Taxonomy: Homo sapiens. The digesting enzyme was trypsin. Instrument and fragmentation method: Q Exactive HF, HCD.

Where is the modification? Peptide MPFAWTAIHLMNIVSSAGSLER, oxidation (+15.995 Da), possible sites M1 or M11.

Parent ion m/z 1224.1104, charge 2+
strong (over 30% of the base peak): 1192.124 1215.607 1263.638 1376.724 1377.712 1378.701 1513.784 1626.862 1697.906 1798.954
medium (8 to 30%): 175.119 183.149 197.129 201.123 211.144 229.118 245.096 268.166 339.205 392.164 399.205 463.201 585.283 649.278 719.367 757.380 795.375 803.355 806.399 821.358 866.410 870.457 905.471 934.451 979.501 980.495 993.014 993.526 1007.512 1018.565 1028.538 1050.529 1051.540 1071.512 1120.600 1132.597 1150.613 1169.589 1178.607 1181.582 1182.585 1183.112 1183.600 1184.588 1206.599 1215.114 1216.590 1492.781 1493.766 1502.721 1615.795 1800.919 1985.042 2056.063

With the modification on M1 there is a fit to y12 at 1263.638, y13 at 1376.724 and y14 at 1513.784; with it on M11 there is not. Site = M1; peptide = M[+15.9949]PFAWTAIHLMNIVSSAGSLER.

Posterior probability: 99%
Identified fragments:
y1 175.12
internal-SL 201.12
b2 245.10
b3 392.16
b4-CH4SO 399.21
b4 463.20
b5-CH4SO 585.28
b5 649.28
y7 719.37
b7-H2O 803.36
y8 806.40
b7 821.36
b8-CH4SO 870.46
y9 905.47
b8 934.45
y18++ 993.01
b9-CH4SO 1007.51
y10 1018.57
y19++ 1028.54
b9 1071.51
b10-CH4SO 1120.60
y11 1132.60
y21++ 1150.61
b10 1184.59
precursor-CH4SO++ 1192.12
precursor-H2O++ 1215.11
precursor-NH3++ 1215.61
y12 1263.64
y13 1376.72
y14 1513.78
y15 1626.86
y16 1697.91
y17 1798.95
y18 1985.04
y19 2056.06